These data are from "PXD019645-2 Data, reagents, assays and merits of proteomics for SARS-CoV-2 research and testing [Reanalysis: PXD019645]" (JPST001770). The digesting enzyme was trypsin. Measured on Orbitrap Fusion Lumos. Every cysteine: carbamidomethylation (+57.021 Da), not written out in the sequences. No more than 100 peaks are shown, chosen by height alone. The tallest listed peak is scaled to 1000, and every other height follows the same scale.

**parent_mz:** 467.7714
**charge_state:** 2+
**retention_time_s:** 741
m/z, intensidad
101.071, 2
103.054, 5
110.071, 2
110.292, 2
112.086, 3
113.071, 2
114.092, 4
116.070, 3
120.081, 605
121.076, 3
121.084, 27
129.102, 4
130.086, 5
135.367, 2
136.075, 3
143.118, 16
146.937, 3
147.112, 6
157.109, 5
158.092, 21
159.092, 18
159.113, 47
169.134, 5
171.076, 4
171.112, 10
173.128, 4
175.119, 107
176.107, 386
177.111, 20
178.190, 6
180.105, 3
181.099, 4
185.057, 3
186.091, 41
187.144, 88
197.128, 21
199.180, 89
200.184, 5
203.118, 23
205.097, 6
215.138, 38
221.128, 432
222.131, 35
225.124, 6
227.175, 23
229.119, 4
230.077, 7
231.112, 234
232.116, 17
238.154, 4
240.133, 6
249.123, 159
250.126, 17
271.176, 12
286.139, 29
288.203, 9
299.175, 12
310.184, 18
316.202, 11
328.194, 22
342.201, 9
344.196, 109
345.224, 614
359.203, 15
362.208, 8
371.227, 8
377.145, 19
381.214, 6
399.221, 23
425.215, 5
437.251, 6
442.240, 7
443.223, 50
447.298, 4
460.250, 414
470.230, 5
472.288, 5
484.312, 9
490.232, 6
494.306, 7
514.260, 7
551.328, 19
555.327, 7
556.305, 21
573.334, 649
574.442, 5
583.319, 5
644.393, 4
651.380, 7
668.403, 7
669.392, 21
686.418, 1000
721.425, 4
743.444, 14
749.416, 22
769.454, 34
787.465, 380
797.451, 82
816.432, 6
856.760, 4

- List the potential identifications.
  FTLIDGIR [0.99]

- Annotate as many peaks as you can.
  imm(R-NH3) (112.09), imm(F) (120.08), imm(F) iso1 (121.08), internal GI-CO (143.12), y1-H2O (157.11), y1-NH3 (158.09), internal GI (171.11), y1 (175.12), internal TL-CO (187.14), internal TL-H2O (197.13), internal LI-CO (199.18), internal LI-CO iso1 (200.18), internal TL (215.14), a2 (221.13), a2 iso1 (222.13), internal LI (227.18), internal ID (229.12), b2-H2O (231.11), b2-H2O iso1 (232.12), b2 (249.12), b2 iso1 (250.13), y2-NH3 (271.18), internal IDG (286.14), y2 (288.20), y3-NH3 (328.19), internal LID (342.20), b3-H2O (344.20), y3 (345.22), b3 (362.21), internal LIDG (399.22), y4-H2O (442.24), y4-NH3 (443.22), y4 (460.25), y5-H2O (555.33), y5-NH3 (556.31), y5 (573.33), y6-H2O (668.40), y6-NH3 (669.39), y6 (686.42), y7-H2O (769.45), y7 (787.47)

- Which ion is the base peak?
  m/z 686.418 corresponds to y6, i.e. the last 6 residues (LIDGIR), charge 1+.